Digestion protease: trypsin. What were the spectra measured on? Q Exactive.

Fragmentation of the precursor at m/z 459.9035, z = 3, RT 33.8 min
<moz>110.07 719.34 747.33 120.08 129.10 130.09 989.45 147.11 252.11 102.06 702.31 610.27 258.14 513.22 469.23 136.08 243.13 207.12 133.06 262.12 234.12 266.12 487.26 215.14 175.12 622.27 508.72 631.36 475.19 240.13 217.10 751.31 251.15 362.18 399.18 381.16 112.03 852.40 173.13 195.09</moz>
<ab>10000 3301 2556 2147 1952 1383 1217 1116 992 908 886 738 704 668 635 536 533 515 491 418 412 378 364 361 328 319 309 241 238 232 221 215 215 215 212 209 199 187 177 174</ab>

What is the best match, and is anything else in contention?
HNFNPHIELEK
Confidence in the match: firm, 99%

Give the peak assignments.
110.07 is imm. H; 719.34 is a6; 747.33 is b6; 120.08 is imm. F; 129.10 is y1-H2O; 130.09 is y1-NH3; 989.45 is b8; 147.11 is y1; 252.11 is b2; 102.06 is imm. E; 610.27 is b5; 258.14 is y2-H2O; 513.22 is b4; 243.13 is internal-IE; 262.12 is internal-NF; 234.12 is internal-NF-CO; 215.14 is internal-IE-CO; 631.36 is y5; 251.15 is internal-HI; 399.18 is b3; 381.16 is b3-H2O

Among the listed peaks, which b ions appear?
b2, b3, b4, b5, b6 and b8.